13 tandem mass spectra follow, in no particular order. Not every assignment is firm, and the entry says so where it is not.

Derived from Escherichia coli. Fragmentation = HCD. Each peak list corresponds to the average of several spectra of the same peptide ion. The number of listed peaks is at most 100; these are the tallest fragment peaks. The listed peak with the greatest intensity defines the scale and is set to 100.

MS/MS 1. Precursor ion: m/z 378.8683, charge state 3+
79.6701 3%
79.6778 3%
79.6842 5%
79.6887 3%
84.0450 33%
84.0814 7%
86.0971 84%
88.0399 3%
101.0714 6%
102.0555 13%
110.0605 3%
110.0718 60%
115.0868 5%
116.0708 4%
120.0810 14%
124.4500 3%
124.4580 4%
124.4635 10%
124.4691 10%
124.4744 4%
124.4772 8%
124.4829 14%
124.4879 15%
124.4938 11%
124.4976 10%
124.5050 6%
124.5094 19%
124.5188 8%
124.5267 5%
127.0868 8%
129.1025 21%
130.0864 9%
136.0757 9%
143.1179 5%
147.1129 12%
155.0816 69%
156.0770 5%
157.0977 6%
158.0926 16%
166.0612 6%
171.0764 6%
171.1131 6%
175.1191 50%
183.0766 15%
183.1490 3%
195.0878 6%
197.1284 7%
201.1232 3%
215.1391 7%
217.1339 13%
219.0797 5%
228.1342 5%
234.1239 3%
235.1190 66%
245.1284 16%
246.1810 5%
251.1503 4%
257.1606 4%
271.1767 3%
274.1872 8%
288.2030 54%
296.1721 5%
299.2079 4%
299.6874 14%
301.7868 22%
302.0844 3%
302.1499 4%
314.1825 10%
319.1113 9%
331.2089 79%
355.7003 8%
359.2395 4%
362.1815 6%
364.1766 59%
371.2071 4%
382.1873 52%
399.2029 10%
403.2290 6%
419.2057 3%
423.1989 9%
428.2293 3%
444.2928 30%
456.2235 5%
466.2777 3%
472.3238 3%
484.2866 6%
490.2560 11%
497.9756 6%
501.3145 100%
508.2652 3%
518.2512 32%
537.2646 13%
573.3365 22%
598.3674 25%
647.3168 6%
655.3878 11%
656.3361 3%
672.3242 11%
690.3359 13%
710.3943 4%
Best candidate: E(pyro)AEIHGIDLR (0.99)
Fragment annotation: 175.1191 is y(1); 288.2030 is y(2); 403.2290 is y(3); 573.3365 is y(5); 710.3943 is y(6); 355.7003 is y(6) 2+; 183.0766 is b(2); 158.0926 is y(1)-NH3; 271.1767 is y(2)-NH3; 84.0450 is a(1); 155.0816 is a(2); 423.1989 is HGID internal; 86.0971 is imm(L/I); 88.0399 is imm(D); 102.0555 is imm(E); 110.0718 is imm(H)

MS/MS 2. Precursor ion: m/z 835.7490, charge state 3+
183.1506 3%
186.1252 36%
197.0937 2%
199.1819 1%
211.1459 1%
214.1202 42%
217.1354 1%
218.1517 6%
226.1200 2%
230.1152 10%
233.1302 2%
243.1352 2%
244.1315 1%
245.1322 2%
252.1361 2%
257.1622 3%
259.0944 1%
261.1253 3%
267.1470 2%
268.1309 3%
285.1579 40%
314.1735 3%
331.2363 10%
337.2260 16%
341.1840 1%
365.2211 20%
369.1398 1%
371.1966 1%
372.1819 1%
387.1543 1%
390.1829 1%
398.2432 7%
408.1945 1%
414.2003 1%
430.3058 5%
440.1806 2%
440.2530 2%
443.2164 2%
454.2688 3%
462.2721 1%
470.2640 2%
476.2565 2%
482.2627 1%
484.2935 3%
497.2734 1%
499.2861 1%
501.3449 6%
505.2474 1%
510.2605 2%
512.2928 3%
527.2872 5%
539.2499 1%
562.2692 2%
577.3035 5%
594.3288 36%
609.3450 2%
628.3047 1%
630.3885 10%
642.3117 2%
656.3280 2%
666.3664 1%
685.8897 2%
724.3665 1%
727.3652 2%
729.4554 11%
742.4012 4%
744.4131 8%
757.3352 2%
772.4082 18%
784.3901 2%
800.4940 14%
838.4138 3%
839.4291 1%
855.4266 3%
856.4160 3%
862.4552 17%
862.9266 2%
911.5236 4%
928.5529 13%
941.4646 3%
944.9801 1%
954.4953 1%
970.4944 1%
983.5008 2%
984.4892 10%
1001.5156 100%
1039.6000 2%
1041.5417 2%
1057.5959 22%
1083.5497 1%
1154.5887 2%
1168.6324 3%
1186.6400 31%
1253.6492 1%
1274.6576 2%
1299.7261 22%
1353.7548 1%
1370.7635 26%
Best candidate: ELM(ox)DNM(ox)RNVALEEQAVEAVLAK (0.99)
Fragment annotation: 218.1517 is y(2); 331.2363 is y(3); 430.3058 is y(4); 501.3449 is y(5); 630.3885 is y(6); 729.4554 is y(7); 800.4940 is y(8); 928.5529 is y(9); 1057.5959 is y(10); 1186.6400 is y(11); 1299.7261 is y(12); 1370.7635 is y(13); 685.8897 is y(13) 2+; 243.1352 is b(2); 911.5236 is y(9)-NH3; 1168.6324 is y(11)-H2O; 285.1579 is NVA internal; 314.1735 is ALE internal; 369.1398 is EEQ-H2O internal; 371.1966 is AVEA internal; 372.1819 is LEE internal; 387.1543 is EEQ internal; 398.2432 is NVAL internal; 443.2164 is ALEE internal

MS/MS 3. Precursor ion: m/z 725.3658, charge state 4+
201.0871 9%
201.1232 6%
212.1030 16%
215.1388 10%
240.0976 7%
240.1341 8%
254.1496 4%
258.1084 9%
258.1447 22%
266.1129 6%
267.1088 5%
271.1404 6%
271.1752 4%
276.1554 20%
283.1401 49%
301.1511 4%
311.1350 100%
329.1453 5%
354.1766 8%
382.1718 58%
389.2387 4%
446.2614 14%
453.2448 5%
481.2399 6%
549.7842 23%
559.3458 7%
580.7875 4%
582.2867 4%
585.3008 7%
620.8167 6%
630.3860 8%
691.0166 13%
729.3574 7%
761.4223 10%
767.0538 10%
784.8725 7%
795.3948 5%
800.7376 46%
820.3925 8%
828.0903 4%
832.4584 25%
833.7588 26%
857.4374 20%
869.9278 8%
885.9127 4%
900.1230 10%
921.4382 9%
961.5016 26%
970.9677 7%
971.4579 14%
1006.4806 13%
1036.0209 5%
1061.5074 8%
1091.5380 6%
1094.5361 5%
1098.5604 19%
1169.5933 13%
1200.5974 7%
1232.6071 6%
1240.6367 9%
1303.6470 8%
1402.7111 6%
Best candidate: EAGAAVTLDGDRAFGQVAAHEAMALGIEK (0.99)
Fragment annotation: 276.1554 is y(2); 389.2387 is y(3); 446.2614 is y(4); 559.3458 is y(5); 630.3860 is y(6); 761.4223 is y(7); 832.4584 is y(8); 961.5016 is y(9); 1098.5604 is y(10); 549.7842 is y(10) 2+; 1169.5933 is y(11); 585.3008 is y(11) 2+; 1240.6367 is y(12); 620.8167 is y(12) 2+; 1036.0209 is y(20) 2+; 691.0166 is y(20) 3+; 729.3574 is y(21) 3+; 767.0538 is y(22) 3+; 1200.5974 is y(23) 2+; 800.7376 is y(23) 3+; 833.7588 is y(24) 3+; 857.4374 is y(25) 3+; 900.1230 is y(27) 3+; 201.0871 is b(2); 258.1084 is b(3); 329.1453 is b(4); 258.1447 is y(2)-H2O; 240.0976 is b(3)-H2O; 311.1350 is b(4)-H2O; 382.1718 is b(5)-H2O; 582.2867 is b(7)-H2O; 1303.6470 is b(27)-NH3 2+; 301.1511 is a(4); 201.1232 is VT internal; 215.1388 is TL internal; 267.1088 is HE internal; 271.1404 is AGAA internal

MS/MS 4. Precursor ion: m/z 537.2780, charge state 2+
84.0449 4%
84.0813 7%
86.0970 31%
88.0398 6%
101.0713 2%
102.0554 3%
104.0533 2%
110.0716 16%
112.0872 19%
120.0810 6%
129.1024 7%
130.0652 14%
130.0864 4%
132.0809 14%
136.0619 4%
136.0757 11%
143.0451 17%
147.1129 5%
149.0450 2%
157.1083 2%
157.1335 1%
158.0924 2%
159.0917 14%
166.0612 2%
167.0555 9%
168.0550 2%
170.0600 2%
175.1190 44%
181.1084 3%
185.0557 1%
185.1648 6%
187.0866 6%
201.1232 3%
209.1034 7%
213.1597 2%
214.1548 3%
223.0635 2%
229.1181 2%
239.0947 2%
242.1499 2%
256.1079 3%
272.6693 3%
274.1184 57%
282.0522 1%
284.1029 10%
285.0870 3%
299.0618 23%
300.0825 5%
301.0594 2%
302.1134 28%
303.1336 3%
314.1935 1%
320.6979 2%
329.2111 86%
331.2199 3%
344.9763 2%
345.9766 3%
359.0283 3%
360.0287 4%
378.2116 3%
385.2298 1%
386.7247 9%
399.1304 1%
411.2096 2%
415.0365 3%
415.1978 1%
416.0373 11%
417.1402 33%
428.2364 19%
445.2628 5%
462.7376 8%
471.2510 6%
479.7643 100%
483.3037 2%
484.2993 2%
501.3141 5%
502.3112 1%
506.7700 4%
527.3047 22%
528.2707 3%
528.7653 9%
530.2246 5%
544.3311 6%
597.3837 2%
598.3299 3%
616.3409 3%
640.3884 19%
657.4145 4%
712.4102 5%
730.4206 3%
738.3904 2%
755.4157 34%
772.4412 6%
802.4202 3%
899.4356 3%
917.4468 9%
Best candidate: DWDLVNRR (0.99)
Fragment annotation: 175.1190 is y(1); 331.2199 is y(2); 445.2628 is y(3); 544.3311 is y(4); 272.6693 is y(4) 2+; 657.4145 is y(5); 329.2111 is y(5) 2+; 772.4412 is y(6); 386.7247 is y(6) 2+; 479.7643 is y(7) 2+; 302.1134 is b(2); 417.1402 is b(3); 530.2246 is b(4); 899.4356 is b(7); 157.1083 is y(1)-H2O; 158.0924 is y(1)-NH3; 314.1935 is y(2)-NH3; 428.2364 is y(3)-NH3; 527.3047 is y(4)-NH3; 640.3884 is y(5)-NH3; 320.6979 is y(5)-NH3 2+; 755.4157 is y(6)-NH3; 378.2116 is y(6)-NH3 2+; 471.2510 is y(7)-NH3 2+; 284.1029 is b(2)-H2O; 399.1304 is b(3)-H2O; 88.0398 is a(1); 274.1184 is a(2); 528.2707 is precursor-H2O 2+; 528.7653 is precursor-NH3 2+; 185.1648 is LV-CO internal; 201.1232 is DL-CO internal; 213.1597 is LV internal; 229.1181 is DL internal; 415.1978 is WDL internal; 483.3037 is LVNR internal; 86.0970 is imm(L/I); 112.0872 is imm(R-NH3); 159.0917 is imm(W)

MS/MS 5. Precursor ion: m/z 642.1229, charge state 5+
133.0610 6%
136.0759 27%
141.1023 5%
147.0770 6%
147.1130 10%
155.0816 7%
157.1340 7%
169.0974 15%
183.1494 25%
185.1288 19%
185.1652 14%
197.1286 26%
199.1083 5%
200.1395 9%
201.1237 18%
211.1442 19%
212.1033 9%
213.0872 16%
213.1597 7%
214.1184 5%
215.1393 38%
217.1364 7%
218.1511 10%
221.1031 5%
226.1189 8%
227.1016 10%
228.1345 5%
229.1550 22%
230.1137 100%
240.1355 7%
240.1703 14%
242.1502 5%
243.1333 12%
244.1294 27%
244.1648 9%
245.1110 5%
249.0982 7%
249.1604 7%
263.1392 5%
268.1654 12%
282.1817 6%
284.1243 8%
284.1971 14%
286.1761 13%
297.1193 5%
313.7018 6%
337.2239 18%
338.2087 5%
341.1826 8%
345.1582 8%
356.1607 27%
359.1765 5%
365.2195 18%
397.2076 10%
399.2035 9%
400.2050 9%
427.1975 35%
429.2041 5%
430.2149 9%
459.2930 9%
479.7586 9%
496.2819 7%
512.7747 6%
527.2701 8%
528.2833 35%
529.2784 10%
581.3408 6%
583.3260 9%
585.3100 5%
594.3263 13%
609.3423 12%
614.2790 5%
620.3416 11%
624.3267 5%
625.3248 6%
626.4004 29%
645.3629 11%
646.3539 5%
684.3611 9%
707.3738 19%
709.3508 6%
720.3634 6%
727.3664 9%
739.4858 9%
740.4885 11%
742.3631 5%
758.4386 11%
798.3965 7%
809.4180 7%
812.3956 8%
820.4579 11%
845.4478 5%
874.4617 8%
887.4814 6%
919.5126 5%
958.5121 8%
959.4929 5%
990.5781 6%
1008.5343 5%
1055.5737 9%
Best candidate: EILVEHYDNIEQKIDDIDHEIADLQAK (0.75); or EILVEHYDNIEQKIDN(deam)IDHEIADLQAK (0.10)
Fragment annotation for the first candidate: 147.1130 is y(1); 218.1511 is y(2); 459.2930 is y(4); 645.3629 is y(6); 758.4386 is y(7); 887.4814 is y(8); 512.7747 is y(9) 2+; 798.3965 is y(14) 2+; 243.1333 is b(2); 742.3631 is b(12) 2+; 200.1395 is y(2)-H2O; 201.1237 is y(2)-NH3; 338.2087 is b(3)-H2O; 215.1393 is a(2); 136.0759 is imm(Y)

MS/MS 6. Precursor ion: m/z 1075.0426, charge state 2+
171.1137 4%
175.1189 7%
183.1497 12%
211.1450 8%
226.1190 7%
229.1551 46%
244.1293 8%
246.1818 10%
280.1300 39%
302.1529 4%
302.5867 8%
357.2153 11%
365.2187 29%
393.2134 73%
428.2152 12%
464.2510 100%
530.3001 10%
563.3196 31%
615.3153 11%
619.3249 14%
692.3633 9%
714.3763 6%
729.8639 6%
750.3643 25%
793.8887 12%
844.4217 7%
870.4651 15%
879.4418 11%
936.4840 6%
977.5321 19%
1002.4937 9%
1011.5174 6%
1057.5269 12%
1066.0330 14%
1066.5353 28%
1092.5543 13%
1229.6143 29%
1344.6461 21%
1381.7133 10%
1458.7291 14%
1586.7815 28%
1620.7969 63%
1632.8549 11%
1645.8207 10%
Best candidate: E(pyro)APLAVELDHDKVMNMQVK (0.99)
Fragment annotation: 246.1818 is y(2); 619.3249 is y(5); 750.3643 is y(6); 977.5321 is y(8); 1092.5543 is y(9); 1229.6143 is y(10); 615.3153 is y(10) 2+; 1344.6461 is y(11); 1586.7815 is y(13); 793.8887 is y(13) 2+; 280.1300 is b(3); 393.2134 is b(4); 464.2510 is b(5); 563.3196 is b(6); 692.3633 is b(7); 1057.5269 is b(10); 229.1551 is y(2)-NH3; 357.2153 is y(3)-NH3; 1381.7133 is b(13)-H2O; 365.2187 is a(4); 1066.0330 is precursor-H2O 2+; 1066.5353 is precursor-NH3 2+; 171.1137 is AV internal; 183.1497 is PL-CO internal; 211.1450 is PL internal; 244.1293 is DK internal

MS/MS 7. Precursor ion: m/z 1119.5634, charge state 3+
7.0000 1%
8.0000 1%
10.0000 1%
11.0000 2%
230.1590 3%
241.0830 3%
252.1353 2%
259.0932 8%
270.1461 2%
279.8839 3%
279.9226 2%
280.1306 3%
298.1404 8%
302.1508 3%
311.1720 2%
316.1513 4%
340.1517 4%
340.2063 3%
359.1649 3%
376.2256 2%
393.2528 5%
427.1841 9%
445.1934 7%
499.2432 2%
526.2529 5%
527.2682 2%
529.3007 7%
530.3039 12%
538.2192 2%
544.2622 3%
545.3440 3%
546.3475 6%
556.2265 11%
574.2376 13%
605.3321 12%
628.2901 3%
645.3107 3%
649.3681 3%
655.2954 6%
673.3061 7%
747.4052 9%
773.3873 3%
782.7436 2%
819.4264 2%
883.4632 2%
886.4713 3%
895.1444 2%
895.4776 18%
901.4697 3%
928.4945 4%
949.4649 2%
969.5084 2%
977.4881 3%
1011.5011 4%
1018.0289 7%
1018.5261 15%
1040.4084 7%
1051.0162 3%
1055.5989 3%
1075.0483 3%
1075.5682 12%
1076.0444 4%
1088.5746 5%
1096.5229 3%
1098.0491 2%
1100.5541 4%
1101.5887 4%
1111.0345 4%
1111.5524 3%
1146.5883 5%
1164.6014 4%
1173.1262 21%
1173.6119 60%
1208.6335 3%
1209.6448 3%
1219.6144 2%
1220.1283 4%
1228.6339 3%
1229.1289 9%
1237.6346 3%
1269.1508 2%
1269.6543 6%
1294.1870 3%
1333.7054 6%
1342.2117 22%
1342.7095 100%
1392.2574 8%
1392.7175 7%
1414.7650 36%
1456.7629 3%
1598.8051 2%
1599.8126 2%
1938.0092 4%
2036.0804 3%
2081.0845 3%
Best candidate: ESVEEVPLQPVN(deam)PHSANRPQVVSDAAPDFVK (0.50); or ESVEEVPLQPVNPHSAN(deam)RPQVVSDAAPDFVK (0.40)
Fragment annotation for the first candidate: 393.2528 is y(3); 605.3321 is y(5); 747.4052 is y(7); 949.4649 is y(9); 1938.0092 is y(18); 969.5084 is y(18) 2+; 1018.0289 is y(19) 2+; 1075.5682 is y(20) 2+; 1173.6119 is y(22) 2+; 1237.6346 is y(23) 2+; 1294.1870 is y(24) 2+; 1342.7095 is y(25) 2+; 1392.2574 is y(26) 2+; 1456.7629 is y(27) 2+; 316.1513 is b(3); 445.1934 is b(4); 574.2376 is b(5); 673.3061 is b(6); 883.4632 is b(8); 1011.5011 is b(9); 376.2256 is y(3)-NH3; 1164.6014 is y(22)-H2O 2+; 1228.6339 is y(23)-H2O 2+; 1229.1289 is y(23)-NH3 2+; 1333.7054 is y(25)-H2O 2+; 298.1404 is b(3)-H2O; 427.1841 is b(4)-H2O; 556.2265 is b(5)-H2O; 655.2954 is b(6)-H2O; 1096.5229 is b(20)-H2O 2+; 1146.5883 is b(21)-NH3 2+; 645.3107 is a(6); 241.0830 is EE-H2O internal; 259.0932 is EE internal; 1018.5261 is y(19) 2+ 13C

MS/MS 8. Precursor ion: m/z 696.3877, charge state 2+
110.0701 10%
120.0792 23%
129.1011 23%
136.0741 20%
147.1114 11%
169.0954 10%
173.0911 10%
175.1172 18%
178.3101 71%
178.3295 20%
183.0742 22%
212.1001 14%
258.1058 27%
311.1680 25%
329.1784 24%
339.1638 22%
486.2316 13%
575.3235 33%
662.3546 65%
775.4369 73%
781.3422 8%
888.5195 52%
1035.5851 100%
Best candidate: EAGVFLISPFVGR (0.99)
Fragment annotation: 175.1172 is y(1); 575.3235 is y(5); 662.3546 is y(6); 775.4369 is y(7); 888.5195 is y(8); 1035.5851 is y(9); 258.1058 is b(3); 183.0742 is b(2)-H2O; 339.1638 is b(4)-H2O; 486.2316 is b(5)-H2O; 173.0911 is a(2); 120.0792 is imm(F)

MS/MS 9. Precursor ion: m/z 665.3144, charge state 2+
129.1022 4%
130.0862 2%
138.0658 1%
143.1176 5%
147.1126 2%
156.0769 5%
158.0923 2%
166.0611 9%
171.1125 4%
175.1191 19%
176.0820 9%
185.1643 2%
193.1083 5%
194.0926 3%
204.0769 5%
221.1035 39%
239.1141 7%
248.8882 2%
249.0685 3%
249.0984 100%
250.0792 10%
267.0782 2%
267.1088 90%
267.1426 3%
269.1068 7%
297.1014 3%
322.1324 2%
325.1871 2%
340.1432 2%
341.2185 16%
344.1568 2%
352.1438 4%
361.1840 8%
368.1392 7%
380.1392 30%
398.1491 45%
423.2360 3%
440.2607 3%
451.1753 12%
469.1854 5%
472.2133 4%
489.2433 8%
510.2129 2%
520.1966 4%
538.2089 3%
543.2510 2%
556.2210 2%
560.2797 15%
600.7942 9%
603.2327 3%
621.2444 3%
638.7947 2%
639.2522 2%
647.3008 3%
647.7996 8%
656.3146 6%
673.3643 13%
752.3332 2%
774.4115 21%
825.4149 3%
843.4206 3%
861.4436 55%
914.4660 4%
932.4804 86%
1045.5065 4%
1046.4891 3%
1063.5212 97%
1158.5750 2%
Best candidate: EHMASTLAQGER (0.99)
Fragment annotation: 175.1191 is y(1); 361.1840 is y(3); 489.2433 is y(4); 560.2797 is y(5); 673.3643 is y(6); 774.4115 is y(7); 861.4436 is y(8); 932.4804 is y(9); 1063.5212 is y(10); 600.7942 is y(11) 2+; 267.1088 is b(2); 398.1491 is b(3); 469.1854 is b(4); 556.2210 is b(5); 158.0923 is y(1)-NH3; 344.1568 is y(3)-NH3; 472.2133 is y(4)-NH3; 543.2510 is y(5)-NH3; 914.4660 is y(9)-H2O; 1045.5065 is y(10)-H2O; 1046.4891 is y(10)-NH3; 249.0984 is b(2)-H2O; 380.1392 is b(3)-H2O; 451.1753 is b(4)-H2O; 538.2089 is b(5)-H2O; 639.2522 is b(6)-H2O; 752.3332 is b(7)-H2O; 239.1141 is a(2); 656.3146 is precursor-H2O 2+; 269.1068 is HM internal; 340.1432 is HMA internal

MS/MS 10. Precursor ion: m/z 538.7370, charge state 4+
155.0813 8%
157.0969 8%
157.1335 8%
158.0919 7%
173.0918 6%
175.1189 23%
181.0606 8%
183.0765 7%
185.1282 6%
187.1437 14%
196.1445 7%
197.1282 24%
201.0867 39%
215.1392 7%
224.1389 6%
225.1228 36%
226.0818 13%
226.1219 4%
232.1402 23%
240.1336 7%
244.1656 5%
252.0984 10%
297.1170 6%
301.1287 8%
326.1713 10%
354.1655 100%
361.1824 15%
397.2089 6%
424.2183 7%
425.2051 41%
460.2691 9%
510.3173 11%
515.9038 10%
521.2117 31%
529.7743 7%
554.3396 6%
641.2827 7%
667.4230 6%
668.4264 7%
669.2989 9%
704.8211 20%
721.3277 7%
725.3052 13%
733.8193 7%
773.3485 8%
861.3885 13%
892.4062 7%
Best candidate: ENAEYHAAREQQGFC(cam)EGR (0.90)
Fragment annotation: 175.1189 is y(1); 232.1402 is y(2); 361.1824 is y(3); 521.2117 is y(4); 725.3052 is y(6); 669.2989 is y(11) 2+; 704.8211 is y(12) 2+; 773.3485 is y(13) 2+; 515.9038 is y(13) 3+; 158.0919 is y(1)-NH3; 226.0818 is b(2)-H2O; 297.1170 is b(3)-H2O; 641.2827 is b(11)-H2O 2+; 733.8193 is b(13)-H2O 2+

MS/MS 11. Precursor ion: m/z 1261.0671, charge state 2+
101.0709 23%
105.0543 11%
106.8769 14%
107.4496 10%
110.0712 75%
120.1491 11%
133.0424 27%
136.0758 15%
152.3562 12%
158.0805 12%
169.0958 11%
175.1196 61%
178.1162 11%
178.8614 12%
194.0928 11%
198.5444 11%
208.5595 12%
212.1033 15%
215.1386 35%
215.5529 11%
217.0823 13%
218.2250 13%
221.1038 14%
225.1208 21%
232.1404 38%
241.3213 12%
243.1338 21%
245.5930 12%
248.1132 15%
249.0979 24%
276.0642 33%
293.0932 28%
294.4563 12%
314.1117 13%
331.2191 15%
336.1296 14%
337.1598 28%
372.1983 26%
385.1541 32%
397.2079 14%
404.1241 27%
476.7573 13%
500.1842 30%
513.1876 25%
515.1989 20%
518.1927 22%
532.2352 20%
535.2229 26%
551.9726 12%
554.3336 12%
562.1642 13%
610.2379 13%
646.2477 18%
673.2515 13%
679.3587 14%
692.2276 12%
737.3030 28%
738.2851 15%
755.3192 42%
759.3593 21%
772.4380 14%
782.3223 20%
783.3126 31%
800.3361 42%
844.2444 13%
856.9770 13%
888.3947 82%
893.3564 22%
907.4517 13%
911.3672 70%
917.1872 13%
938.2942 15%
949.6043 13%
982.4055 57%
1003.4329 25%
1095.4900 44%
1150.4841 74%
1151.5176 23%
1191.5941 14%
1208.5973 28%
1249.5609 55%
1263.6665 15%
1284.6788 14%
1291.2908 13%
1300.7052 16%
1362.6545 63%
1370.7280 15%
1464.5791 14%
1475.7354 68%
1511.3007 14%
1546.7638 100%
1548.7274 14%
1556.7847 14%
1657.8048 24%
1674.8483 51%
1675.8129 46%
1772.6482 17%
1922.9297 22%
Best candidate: ELC(cam)DQHQALLVFDEVQC(cam)GM(ox)GR (0.99)
Fragment annotation: 175.1196 is y(1); 232.1404 is y(2); 243.1338 is b(2); 518.1927 is b(4); 646.2477 is b(5); 783.3126 is b(6); 911.3672 is b(7); 982.4055 is b(8); 1095.4900 is b(9); 372.1983 is y(4)-CH4SO; 532.2352 is y(5)-CH4SO; 759.3593 is y(7)-CH4SO; 888.3947 is y(8)-CH4SO; 1003.4329 is y(9)-CH4SO; 1150.4841 is y(10)-CH4SO; 1249.5609 is y(11)-CH4SO; 1362.6545 is y(12)-CH4SO; 1475.7354 is y(13)-CH4SO; 1546.7638 is y(14)-CH4SO; 1674.8483 is y(15)-CH4SO; 225.1208 is b(2)-H2O; 385.1541 is b(3)-H2O; 500.1842 is b(4)-H2O; 893.3564 is b(7)-H2O; 215.1386 is a(2); 755.3192 is a(6); 337.1598 is HQA internal; 404.1241 is C(cam)DQ internal; 101.0709 is imm(Q); 110.0712 is imm(H); 133.0424 is imm(C(cam))

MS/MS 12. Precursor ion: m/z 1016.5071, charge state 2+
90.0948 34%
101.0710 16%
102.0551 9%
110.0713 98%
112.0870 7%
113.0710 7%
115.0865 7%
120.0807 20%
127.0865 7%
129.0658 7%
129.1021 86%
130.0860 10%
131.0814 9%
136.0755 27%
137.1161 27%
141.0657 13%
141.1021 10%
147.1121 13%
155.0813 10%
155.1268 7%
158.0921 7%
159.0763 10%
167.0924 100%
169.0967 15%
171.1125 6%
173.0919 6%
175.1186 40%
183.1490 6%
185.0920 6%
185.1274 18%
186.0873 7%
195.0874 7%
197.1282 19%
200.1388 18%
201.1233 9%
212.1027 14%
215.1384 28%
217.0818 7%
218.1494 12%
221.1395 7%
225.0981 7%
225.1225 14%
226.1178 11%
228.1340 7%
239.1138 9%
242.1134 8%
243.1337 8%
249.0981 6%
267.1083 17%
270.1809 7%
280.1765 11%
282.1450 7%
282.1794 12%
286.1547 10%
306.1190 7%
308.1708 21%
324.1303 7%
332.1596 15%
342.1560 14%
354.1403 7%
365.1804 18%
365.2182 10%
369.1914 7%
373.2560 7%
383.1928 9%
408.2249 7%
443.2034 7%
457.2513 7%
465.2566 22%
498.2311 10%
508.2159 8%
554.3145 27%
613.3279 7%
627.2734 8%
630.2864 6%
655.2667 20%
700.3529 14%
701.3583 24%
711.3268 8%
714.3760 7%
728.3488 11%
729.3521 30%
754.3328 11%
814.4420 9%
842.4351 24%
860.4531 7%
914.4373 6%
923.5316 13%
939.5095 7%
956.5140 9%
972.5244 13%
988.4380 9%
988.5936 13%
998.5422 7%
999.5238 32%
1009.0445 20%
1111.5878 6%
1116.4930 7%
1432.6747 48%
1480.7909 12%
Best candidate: EIGTAKPAYIC(cam)QGWGPQR (0.90)
Fragment annotation: 175.1186 is y(1); 457.2513 is y(4); 700.3529 is y(6); 988.4380 is y(8); 1432.6747 is y(12); 243.1337 is b(2); 158.0921 is y(1)-NH3; 225.1225 is b(2)-H2O; 282.1450 is b(3)-H2O; 383.1928 is b(4)-H2O; 102.0551 is a(1); 215.1384 is a(2); 101.0710 is imm(Q); 112.0870 is imm(R-NH3); 136.0755 is imm(Y)

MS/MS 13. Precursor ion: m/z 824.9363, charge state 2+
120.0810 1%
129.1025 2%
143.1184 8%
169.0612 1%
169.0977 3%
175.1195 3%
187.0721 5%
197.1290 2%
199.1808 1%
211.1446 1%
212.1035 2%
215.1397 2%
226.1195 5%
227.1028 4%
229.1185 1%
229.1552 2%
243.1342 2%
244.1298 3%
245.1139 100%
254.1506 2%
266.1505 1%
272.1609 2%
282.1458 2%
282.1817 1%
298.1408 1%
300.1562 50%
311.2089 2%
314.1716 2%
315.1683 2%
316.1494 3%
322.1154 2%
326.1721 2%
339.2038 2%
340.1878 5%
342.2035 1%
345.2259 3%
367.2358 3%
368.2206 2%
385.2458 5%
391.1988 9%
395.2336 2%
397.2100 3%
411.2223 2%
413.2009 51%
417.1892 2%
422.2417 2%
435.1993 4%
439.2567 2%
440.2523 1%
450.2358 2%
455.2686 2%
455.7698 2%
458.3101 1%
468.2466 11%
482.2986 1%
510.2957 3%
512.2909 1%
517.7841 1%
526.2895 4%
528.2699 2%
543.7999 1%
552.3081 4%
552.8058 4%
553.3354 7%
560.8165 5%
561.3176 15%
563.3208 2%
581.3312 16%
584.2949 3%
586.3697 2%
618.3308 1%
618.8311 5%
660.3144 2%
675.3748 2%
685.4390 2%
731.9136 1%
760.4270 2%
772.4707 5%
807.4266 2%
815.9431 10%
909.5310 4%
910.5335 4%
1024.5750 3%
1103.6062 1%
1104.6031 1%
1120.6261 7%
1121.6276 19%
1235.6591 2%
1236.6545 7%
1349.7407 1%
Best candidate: EGLIDPN(deam)HSVQIGIR (0.99)
Fragment annotation: 175.1195 is y(1); 345.2259 is y(3); 458.3101 is y(4); 586.3697 is y(5); 685.4390 is y(6); 772.4707 is y(7); 909.5310 is y(8); 455.2686 is y(8) 2+; 1024.5750 is y(9); 1121.6276 is y(10); 561.3176 is y(10) 2+; 1236.6545 is y(11); 618.8311 is y(11) 2+; 1349.7407 is y(12); 675.3748 is y(12) 2+; 731.9136 is y(13) 2+; 760.4270 is y(14) 2+; 187.0721 is b(2); 300.1562 is b(3); 528.2699 is b(5); 1103.6062 is y(10)-H2O; 1104.6031 is y(10)-NH3; 552.3081 is y(10)-H2O 2+; 552.8058 is y(10)-NH3 2+; 169.0612 is b(2)-H2O; 282.1458 is b(3)-H2O; 395.2336 is b(4)-H2O; 272.1609 is a(3); 815.9431 is precursor-H2O 2+; 315.1683 is SVQ internal; 326.1721 is IDP internal; 342.2035 is LID internal; 439.2567 is LIDP internal; 455.7698 is y(8) 2+ 13C; 910.5335 is y(8) 13C